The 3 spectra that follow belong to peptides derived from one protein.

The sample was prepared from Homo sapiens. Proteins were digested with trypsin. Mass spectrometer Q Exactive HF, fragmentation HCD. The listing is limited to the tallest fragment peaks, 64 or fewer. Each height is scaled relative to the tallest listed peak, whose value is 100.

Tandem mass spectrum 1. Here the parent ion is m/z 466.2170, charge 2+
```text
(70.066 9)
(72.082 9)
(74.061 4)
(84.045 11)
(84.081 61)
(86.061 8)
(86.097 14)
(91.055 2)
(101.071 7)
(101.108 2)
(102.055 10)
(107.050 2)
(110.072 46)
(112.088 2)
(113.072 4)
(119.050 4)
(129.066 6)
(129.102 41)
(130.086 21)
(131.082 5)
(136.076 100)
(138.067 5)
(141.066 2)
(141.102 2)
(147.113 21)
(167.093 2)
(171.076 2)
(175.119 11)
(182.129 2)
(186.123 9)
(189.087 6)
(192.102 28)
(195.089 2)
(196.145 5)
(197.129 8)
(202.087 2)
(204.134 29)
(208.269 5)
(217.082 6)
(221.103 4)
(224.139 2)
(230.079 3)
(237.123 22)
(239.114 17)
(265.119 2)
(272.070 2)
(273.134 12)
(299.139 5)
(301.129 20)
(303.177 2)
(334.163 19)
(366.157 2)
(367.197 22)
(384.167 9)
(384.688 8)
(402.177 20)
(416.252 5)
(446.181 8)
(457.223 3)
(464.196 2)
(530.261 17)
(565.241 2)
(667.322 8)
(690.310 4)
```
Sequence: YTHYYGK (99%)
Assigned peaks:
m/z 136.076: immonium Y
m/z 84.081: immonium K-NH3
m/z 110.072: immonium H
m/z 129.102: y1-H2O
m/z 204.134: y2
m/z 237.123: a2
m/z 367.197: y3
m/z 130.086: y1-NH3
m/z 147.113: y1
m/z 402.177: b3
m/z 301.129: internal HY
m/z 334.163: y5++
m/z 530.261: y4
m/z 239.114: internal TH
m/z 273.134: internal HY-CO
m/z 186.123: y2-H2O
m/z 384.167: b3-H2O
m/z 667.322: y5
m/z 384.688: y6++
m/z 74.061: immonium T
m/z 221.103: internal TH-H2O
m/z 101.108: immonium K
m/z 464.196: internal HYY
m/z 565.241: b4
m/z 265.119: b2

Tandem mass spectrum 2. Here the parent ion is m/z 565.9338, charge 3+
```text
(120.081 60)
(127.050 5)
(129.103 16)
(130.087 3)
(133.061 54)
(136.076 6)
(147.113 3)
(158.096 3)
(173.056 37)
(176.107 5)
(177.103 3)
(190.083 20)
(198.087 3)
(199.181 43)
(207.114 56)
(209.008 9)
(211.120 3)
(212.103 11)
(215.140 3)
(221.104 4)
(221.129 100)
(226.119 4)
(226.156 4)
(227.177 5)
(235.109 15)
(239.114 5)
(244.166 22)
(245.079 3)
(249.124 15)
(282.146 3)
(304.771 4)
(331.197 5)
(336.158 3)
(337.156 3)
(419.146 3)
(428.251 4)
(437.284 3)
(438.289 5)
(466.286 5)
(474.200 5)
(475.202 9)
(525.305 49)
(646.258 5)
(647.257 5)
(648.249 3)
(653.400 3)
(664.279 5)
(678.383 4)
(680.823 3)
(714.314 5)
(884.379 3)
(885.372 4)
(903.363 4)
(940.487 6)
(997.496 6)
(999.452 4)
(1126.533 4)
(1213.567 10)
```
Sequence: TFSFSDDENKPPSPK (99%)
Assigned peaks:
m/z 221.129: a2
m/z 120.081: immonium F
m/z 207.114: internal FS-CO
m/z 525.305: y5
m/z 244.166: y2
m/z 129.103: y1-H2O
m/z 235.109: internal FS
m/z 249.124: b2
m/z 1213.567: y11
m/z 331.197: y3
m/z 428.251: y4
m/z 1126.533: y10
m/z 226.156: y2-H2O
m/z 680.823: y12++
m/z 653.400: y6
m/z 147.113: y1
m/z 336.158: b3
m/z 130.087: y1-NH3
m/z 282.146: internal PPS
m/z 245.079: internal DE

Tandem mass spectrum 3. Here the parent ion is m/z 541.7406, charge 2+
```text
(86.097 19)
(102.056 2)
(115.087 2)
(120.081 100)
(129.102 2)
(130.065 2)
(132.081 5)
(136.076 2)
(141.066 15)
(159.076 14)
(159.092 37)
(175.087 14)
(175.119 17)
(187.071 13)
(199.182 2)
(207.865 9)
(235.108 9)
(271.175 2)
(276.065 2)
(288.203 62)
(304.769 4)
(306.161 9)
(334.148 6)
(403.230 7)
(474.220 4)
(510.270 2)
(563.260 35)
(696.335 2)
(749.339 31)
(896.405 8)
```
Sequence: ADFWC(cam)DIR (99%)
Assigned peaks:
m/z 120.081: immonium F
m/z 288.203: y2
m/z 159.092: immonium W
m/z 563.260: y4
m/z 749.339: y5
m/z 86.097: immonium L/I
m/z 175.119: y1
m/z 159.076: a2
m/z 187.071: b2
m/z 896.405: y6
m/z 403.230: y3
m/z 271.175: y2-NH3
m/z 276.065: internal C(cam)D

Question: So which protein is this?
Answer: Scm-like with four MBT domains protein 1 (SFMBT1, Q9UHJ3).

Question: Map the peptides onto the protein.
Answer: ADFWCDIR (93-100), YTHYYGK (635-641), TFSFSDDENKPPSPK (763-777).

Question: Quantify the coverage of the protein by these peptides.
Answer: 30 of 866 amino acid residues (3%).